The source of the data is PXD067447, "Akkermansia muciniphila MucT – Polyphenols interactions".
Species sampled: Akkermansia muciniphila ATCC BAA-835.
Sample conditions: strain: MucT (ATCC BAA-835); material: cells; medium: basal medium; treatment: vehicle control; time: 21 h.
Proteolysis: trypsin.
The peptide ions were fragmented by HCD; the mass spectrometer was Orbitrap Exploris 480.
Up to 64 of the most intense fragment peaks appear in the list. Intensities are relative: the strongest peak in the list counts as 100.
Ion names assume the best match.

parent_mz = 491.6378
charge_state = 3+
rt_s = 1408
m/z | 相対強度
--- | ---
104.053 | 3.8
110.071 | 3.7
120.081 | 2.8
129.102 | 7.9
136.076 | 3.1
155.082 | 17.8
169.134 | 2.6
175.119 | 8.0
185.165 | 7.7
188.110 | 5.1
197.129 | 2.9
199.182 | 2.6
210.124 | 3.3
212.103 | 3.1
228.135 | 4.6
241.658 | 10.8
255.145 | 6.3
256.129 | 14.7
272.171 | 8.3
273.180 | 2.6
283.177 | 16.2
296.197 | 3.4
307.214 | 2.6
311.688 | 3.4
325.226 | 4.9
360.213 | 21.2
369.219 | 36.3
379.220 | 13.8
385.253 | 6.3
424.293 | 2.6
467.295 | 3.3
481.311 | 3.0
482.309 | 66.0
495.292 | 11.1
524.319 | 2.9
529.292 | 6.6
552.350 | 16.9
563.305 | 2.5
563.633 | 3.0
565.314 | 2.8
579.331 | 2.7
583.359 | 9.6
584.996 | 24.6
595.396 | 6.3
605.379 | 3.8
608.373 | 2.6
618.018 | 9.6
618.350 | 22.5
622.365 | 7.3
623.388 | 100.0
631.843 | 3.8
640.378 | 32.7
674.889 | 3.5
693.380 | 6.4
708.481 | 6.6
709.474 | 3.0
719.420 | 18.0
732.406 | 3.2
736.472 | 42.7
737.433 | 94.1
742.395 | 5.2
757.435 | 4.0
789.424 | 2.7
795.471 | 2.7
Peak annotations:
175.119 y1
272.171 y2
385.253 y3
482.309 y4
241.658 y4(2+)
583.359 y5
640.378 y6
737.433 y7
369.219 y7(2+)
325.226 b3
424.293 b4
481.311 b5
552.350 b6
623.388 b7
736.472 b8
255.145 y2-17
283.177 y5-18(2+)
622.365 y6-18
311.688 y6-18(2+)
719.420 y7-18
360.213 y7-18(2+)
307.214 b3-18
605.379 b7-18
595.396 a7
708.481 a8
155.082 internal PG
169.134 internal PV-28
197.129 internal PV
228.135 internal VGA
256.129 internal PGT
296.197 internal PVV
495.292 internal PVVGAA
Shortlist:
1. KPVVGAAIPGTPLPR: 0.99
Formula: C68H117N19O17 | Intensity explained: 77% | Cleavages seen: 12 of 14 | Source protein: Uncharacterized protein (Amuc_2112, B2UPP3) | Protein's organism: Akkermansia muciniphila | Observed mass: 1471.892 Da | Order taken from the database: K1-V3